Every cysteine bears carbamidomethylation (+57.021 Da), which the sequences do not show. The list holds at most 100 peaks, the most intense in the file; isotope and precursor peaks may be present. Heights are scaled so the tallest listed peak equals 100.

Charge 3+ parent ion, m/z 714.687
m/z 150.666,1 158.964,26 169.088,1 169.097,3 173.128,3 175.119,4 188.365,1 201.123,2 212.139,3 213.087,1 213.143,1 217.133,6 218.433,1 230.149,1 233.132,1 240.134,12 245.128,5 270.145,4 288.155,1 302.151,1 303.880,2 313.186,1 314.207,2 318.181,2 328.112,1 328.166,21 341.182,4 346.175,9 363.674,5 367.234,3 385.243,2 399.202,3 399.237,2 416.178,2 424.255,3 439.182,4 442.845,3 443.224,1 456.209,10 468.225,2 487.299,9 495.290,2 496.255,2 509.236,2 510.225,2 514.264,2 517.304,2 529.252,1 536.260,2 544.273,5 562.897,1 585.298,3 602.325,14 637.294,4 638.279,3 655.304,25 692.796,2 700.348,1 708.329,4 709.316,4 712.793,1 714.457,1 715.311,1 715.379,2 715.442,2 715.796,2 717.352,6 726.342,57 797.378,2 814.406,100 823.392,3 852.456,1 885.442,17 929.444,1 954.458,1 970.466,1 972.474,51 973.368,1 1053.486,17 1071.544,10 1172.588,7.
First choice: [+26.0157]-VNTDAQAPFTVSAPDDVNVR [moderate]
Measured neutral mass: 2141.039 Da
Ions assigned: 175.12 -> y1; 487.30 -> y4; 602.33 -> y5; 717.35 -> y6; 814.41 -> y7; 885.44 -> y8; 443.22 -> y8 2+; 972.47 -> y9; 1071.54 -> y10; 1172.59 -> y11; 240.13 -> b2; 341.18 -> b3; 456.21 -> b4; 655.30 -> b6; 726.34 -> b7; 823.39 -> b8; 970.47 -> b9; 585.30 -> y5-NH3; 797.38 -> y7-NH3; 954.46 -> y9-H2O; 700.35 -> y13-NH3 2+; 439.18 -> b4-NH3; 509.24 -> b5-H2O; 637.29 -> b6-H2O; 638.28 -> b6-NH3; 708.33 -> b7-H2O; 709.32 -> b7-NH3; 212.14 -> a2; 313.19 -> a3; 169.10 -> int. AP; 173.13 -> int. TV-CO; 201.12 -> int. TV; 213.09 -> int. PD; 217.13 -> int. PF-CO; 245.13 -> int. PF; 270.15 -> int. TVS-H2O; 288.16 -> int. TVS; 328.11 -> int. PDD; 328.17 -> int. PFT-H2O; 346.18 -> int. PFT; 416.18 -> int. TDAQ; 213.14 -> a2 M+1

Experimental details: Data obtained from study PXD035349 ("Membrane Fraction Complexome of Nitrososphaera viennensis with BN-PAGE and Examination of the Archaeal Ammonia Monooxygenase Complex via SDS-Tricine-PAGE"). Sample species: Nitrososphaera viennensis EN76. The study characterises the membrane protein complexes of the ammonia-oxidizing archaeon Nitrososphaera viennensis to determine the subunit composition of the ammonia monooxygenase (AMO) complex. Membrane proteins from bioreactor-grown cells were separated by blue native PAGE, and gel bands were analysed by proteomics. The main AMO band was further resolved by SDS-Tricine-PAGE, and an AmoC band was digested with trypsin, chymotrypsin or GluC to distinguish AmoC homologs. Recorded for this sample: strain: EN76; material: membrane fraction; medium: freshwater medium with ammonium chloride and pyruvate; setting: continuous bioreactor culture; extract: n-dodecyl-beta-D-maltoside solubilised membrane proteins, gel bands. Digestion: trypsin. Recorded on Q Exactive HF. The software merged each recognised isotope cluster into one peak at charge 1.